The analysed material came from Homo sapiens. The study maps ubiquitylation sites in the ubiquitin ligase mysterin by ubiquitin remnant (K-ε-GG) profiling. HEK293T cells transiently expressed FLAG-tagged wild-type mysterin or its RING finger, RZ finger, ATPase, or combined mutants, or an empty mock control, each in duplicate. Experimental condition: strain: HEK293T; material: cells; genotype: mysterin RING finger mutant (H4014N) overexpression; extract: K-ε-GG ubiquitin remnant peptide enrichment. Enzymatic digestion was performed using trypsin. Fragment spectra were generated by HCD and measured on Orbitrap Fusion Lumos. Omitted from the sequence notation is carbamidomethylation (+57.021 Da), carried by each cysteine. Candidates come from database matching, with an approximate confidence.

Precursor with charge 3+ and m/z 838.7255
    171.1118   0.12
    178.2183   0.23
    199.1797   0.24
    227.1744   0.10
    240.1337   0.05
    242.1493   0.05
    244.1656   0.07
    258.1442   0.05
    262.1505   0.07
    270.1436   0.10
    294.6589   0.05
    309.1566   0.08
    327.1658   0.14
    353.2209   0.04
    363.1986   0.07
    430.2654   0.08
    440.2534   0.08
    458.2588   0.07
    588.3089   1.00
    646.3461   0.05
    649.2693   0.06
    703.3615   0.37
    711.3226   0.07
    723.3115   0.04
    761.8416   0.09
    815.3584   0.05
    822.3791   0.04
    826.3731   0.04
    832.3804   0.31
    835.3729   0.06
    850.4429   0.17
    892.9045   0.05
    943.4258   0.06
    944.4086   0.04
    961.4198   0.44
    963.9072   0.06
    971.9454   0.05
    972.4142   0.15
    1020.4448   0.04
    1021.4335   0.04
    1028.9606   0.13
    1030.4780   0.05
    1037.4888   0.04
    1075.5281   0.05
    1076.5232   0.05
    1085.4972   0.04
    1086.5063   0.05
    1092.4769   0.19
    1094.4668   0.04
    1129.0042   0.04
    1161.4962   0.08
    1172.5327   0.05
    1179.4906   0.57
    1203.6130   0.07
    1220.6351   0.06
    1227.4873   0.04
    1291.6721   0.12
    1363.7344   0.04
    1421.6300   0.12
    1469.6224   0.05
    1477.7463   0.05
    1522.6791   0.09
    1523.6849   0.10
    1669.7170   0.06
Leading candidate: GLSSLLCNFTK(+114.04)SMEEDPQTSR [firm, 99%]
Formula: C103H168N30O39S2
Monoisotopic mass: 2513.1526 Da
Intensity explained: 69%
Cleavages seen: 15 of 20
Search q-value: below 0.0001
Protein match: DNA-dependent protein kinase catalytic subunit (PRKDC, P78527)
Position in protein: 226-246
Observed mass: 2513.155 Da
Annotation:
171.1118	b2
199.1797	internal-LL-CO
227.1744	internal-LL
240.1337	b3-H2O
258.1442	b3
262.1505	y2
294.6589	y5++
327.1658	b4-H2O
363.1986	y3
430.2654	a5
440.2534	b5-H2O
458.2588	b5
588.3089	y5
711.3226	y11++
761.8416	y12++
815.3584	y7-NH3
826.3731	y13-H2O++
832.3804	y7
835.3729	y13++
961.4198	y8
963.9072	y15-NH3++
972.4142	y15++
1020.4448	y16-NH3++
1028.9606	y16++
1075.5281	b10-H2O
1076.5232	b10-H2O 13C
1085.4972	y17++
1092.4769	y9
1129.0042	y18++
1161.4962	y10-H2O
1172.5327	y19++
1179.4906	y10
1421.6300	y11
1522.6791	y12
1523.6849	y12 13C